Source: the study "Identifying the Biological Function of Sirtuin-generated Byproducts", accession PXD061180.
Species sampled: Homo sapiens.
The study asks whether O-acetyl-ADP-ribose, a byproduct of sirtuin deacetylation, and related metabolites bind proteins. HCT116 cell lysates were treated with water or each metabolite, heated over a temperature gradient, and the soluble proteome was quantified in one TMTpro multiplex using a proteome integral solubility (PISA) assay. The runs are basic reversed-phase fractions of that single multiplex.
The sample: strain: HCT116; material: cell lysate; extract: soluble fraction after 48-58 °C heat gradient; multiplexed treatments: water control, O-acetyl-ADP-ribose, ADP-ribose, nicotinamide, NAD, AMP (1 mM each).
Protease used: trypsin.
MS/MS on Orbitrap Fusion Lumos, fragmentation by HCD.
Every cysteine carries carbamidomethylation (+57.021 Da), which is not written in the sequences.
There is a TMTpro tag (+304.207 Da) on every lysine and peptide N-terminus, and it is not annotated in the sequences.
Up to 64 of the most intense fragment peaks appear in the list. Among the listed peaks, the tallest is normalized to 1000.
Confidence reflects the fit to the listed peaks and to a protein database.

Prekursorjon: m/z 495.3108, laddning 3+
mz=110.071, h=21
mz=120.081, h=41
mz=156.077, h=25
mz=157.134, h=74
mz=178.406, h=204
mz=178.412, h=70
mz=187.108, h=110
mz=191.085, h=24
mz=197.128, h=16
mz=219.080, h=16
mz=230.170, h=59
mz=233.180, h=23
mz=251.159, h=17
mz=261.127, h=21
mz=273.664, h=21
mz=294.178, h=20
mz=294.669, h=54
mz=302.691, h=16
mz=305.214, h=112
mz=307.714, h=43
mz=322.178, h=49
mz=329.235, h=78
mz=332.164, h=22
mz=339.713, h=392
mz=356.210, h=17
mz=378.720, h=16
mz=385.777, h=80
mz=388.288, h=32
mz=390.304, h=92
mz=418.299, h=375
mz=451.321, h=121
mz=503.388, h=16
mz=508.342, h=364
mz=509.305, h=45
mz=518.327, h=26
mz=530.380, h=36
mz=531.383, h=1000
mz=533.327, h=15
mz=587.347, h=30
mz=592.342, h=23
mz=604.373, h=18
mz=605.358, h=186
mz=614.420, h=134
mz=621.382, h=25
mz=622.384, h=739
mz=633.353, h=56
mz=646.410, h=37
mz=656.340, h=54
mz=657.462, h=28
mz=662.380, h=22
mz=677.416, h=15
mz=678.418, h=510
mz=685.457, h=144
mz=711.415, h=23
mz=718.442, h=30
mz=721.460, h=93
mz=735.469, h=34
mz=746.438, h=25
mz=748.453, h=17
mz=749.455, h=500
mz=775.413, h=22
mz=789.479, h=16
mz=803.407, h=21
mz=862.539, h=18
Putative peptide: ILM[Oxidation]AINGK
Probability: 0.99
Molecular formula: C54[13C]14H120N12[15N]4O17S
Monoisotopic mass: 1482.9089 Da
Precursor error: +1.1 ppm
Explained intensity: 70%
Cleavages seen: 7 of 7
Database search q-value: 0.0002
From protein: Membrane-associated progesterone receptor component 1 (PGRMC1, O00264)
Protein's organism: Homo sapiens
Precursor neutral mass: 1482.911 Da
Peak annotations:
| m/z | ion |
|---|---|
| 191.09 | internal M[Oxidation]A-CO |
| 219.08 | internal M[Oxidation]A |
| 261.13 | internal LM[Oxidation] |
| 305.21 | cleaved tag |
| 332.16 | internal LM[Oxidation]A |
| 356.21 | y7³⁺ |
| 390.30 | a1 |
| 418.30 | b1 |
| 451.32 | y1 |
| 503.39 | a2 |
| 508.34 | y2 |
| 531.38 | b2 |
| 604.37 | y3-H2O |
| 605.36 | y3-NH3 |
| 614.42 | b3-CH4SO |
| 622.38 | y3 |
| 678.42 | b3 |
| 685.46 | b4-CH4SO |
| 718.44 | y4-NH3 |
| 721.46 | a4 |
| 735.47 | y4 |
| 749.46 | b4 |
| 789.48 | y5-NH3 |
| 862.54 | b5 |